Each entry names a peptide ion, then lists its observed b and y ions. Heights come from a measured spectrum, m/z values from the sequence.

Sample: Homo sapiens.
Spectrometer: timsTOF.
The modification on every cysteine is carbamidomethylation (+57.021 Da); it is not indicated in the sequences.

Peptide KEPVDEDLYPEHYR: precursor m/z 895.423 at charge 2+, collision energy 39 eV
338.182	85	y2
454.266	100	b4
475.241	44	y3
569.293	90	b5
698.336	63	b6
701.337	50	y5
813.362	25	b7
864.400	44	y6
1089.510	28	b9
1092.511	42	y8
1221.553	67	y9
1336.580	22	y10
1435.649	32	y11
1452.664	44	b12
1532.702	85	y12

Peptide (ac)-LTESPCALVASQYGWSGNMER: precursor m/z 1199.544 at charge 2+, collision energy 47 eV
257.150	73	b2
304.162	39	y2
435.202	91	y3
473.224	73	b4
549.245	41	y4
606.266	100	y5
693.298	50	y6
730.308	77	b6
801.345	64	b7
879.378	37	y7
914.429	33	b8
936.399	97	y8
1013.497	52	b9
1084.534	46	b10
1099.463	44	y9
1227.521	34	y10
1299.625	20	b12
1314.553	44	y11
1385.590	45	y12
1484.659	67	y13
1519.710	39	b14

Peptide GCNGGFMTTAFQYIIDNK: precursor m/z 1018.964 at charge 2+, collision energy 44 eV
261.156	55	y2
376.183	36	y3
389.124	56	b4
446.145	55	b5
489.267	100	y4
593.214	74	b6
602.351	86	y5
724.254	63	b7
765.414	42	y6
825.302	46	b8
893.473	66	y7
926.349	51	b9
997.387	21	b10
1040.541	28	y8
1111.578	28	y9
1144.455	29	b11
1212.626	56	y10
1272.514	43	b12
1313.674	31	y11
1435.577	13	b13
1444.714	17	y12
1548.661	27	b14
1661.745	18	b15

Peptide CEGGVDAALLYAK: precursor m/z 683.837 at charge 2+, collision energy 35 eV
218.150	86	y2
290.081	42	b2
347.102	89	b3
381.213	46	y3
404.123	78	b4
494.297	63	y4
503.192	100	b5
607.381	74	y5
618.219	41	b6
678.419	43	y6
689.256	58	b7
749.456	26	y7
760.293	38	b8
864.483	71	y8
873.377	36	b9
963.551	40	y9
1020.572	65	y10
1077.594	48	y11
1149.525	62	b11
1206.636	25	y12

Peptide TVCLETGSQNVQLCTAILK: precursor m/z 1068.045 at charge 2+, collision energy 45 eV
361.154	40	b3
444.318	35	y4
545.366	42	y5
603.281	72	b5
704.328	97	b6
705.396	53	y6
761.350	20	b7
818.480	22	y7
848.382	22	b8
946.539	38	y8
1045.607	92	y9
1159.650	37	y10
1189.552	36	b11
1287.709	22	y11
1317.610	31	b12
1431.762	100	y13

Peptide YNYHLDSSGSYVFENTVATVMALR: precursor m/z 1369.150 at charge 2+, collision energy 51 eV
578.236	87	b4
691.320	100	b5
806.347	87	b6
893.379	83	b7
980.411	99	b8
1075.593	75	y10
1386.596	54	b12

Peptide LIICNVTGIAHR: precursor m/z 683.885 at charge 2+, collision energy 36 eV
227.175	48	b2
312.178	75	y2
340.259	55	b3
383.215	48	y3
496.299	39	y4
500.290	54	b4
553.320	93	y5
614.333	43	b5
654.368	100	y6
713.401	55	b6
753.437	73	y7
814.449	48	b7
867.480	30	y8
1027.510	30	y9
1140.594	64	y10
1192.651	37	b11

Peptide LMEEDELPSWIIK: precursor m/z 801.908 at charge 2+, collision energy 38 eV
245.132	65	b2
374.174	76	b3
503.217	39	b4
559.360	40	y4
618.244	100	b5
646.392	54	y5
743.445	79	y6
747.287	75	b6
856.529	44	y7
985.572	29	y8
1100.599	34	y9
1229.641	27	y10
1343.619	63	b11
1358.684	37	y11
1489.724	64	y12